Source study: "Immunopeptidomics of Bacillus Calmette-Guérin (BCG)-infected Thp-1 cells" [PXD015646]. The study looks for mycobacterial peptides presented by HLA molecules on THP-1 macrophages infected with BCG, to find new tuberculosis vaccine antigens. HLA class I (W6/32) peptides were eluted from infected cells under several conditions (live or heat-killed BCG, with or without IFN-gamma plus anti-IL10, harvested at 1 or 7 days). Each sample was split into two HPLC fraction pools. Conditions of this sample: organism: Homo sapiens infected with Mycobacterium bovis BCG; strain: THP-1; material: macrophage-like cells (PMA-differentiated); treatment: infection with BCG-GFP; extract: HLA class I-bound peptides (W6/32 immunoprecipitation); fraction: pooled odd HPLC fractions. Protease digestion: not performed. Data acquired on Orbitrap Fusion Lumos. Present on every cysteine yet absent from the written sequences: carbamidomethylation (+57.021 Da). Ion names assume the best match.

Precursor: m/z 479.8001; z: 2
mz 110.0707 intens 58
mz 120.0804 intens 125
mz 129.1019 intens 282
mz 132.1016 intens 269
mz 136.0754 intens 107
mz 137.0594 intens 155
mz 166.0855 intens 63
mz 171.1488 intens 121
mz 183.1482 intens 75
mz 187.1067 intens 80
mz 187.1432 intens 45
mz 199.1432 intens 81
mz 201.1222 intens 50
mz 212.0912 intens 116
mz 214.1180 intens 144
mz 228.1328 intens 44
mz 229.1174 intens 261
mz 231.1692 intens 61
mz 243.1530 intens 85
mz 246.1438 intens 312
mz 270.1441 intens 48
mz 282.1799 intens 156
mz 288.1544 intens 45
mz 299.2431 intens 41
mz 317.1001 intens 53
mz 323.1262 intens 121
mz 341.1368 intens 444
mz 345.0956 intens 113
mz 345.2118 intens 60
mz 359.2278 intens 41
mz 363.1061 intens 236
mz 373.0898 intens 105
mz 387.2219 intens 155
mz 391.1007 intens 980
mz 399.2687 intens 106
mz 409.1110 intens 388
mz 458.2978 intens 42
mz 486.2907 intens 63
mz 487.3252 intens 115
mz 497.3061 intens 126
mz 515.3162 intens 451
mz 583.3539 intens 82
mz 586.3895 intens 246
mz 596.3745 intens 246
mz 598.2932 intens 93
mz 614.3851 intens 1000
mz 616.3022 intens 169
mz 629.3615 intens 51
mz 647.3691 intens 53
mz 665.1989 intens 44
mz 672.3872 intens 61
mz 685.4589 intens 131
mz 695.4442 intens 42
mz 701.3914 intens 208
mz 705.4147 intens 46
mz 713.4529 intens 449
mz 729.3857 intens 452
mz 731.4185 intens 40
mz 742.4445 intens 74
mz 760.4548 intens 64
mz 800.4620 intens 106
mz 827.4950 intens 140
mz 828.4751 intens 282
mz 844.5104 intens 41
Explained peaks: y1 +I (132.1016); y2 +N (246.1438); y3 +V (345.2118); b5 (515.3162); b6 +V (614.3851); b7 +V (713.4529); b8 +N (827.4950); y2-H2O (228.1328); y2-NH3 (229.1174); b5-H2O (497.3061); b6-H2O (596.3745); b7-H2O (695.4442); a5 (487.3252); a6 (586.3895); a7 (685.4589); internal-SSI-H2O (270.1441); internal-SSI (288.1544); internal-VSSI (387.2219)
Candidate: KVSSIVVNI
Chance of being right: 0.99
Also possible: none
Calculated mass: 957.5859 Da
Precursor mass error: -0.2 ppm
Backbone bonds with an ion: 4 of 8
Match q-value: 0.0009
Precursor neutral mass: 957.586 Da